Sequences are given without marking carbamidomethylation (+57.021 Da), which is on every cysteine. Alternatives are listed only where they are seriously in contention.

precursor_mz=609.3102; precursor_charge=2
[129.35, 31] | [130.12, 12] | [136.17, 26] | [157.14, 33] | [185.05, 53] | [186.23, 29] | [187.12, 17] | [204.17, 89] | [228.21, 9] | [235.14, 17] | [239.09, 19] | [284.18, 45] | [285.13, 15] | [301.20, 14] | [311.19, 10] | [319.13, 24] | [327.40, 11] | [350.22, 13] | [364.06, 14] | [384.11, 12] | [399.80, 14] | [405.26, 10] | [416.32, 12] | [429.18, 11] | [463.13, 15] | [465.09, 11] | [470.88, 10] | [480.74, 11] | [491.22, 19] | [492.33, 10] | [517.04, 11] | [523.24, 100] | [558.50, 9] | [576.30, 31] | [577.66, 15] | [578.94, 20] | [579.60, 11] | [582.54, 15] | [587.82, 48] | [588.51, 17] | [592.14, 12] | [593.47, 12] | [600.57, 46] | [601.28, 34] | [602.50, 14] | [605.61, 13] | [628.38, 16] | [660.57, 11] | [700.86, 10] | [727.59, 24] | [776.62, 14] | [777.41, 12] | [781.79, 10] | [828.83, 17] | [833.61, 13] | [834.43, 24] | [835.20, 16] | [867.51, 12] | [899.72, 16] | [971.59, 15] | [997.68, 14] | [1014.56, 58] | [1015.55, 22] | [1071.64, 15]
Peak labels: y10++ 523.24; y2 204.17; b9 1014.56; parent-H2O++ 600.57; parent-NH3++ 601.28; y1-H2O 129.35; b6 727.59; y3 319.13; b9 iso1 1015.55; y5 491.22; b5 628.38; b10 1071.64; y3-H2O 301.20; y8 776.62
Rank 1: [+43.0058]-ELREGVTADGK
Confidence: more likely than not
Other possibilities: none found
Precursor neutral mass: 1216.606 Da

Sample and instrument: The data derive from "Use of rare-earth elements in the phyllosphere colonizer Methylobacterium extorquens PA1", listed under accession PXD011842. Sample source (organism): Methylorubrum extorquens PA1. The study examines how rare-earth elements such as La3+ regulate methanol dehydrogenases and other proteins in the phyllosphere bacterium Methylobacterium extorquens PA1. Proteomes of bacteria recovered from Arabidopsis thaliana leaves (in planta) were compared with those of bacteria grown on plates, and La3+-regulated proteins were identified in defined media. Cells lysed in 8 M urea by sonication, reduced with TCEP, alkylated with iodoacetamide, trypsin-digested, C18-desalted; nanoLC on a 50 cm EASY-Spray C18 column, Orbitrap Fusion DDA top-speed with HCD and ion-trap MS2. Sample conditions: strain: PA1; material: bacterial cells. Protein digestion was performed with trypsin. Which instrument and fragmentation? Orbitrap Fusion and HCD. Fragment tolerance: 0.5 m/z.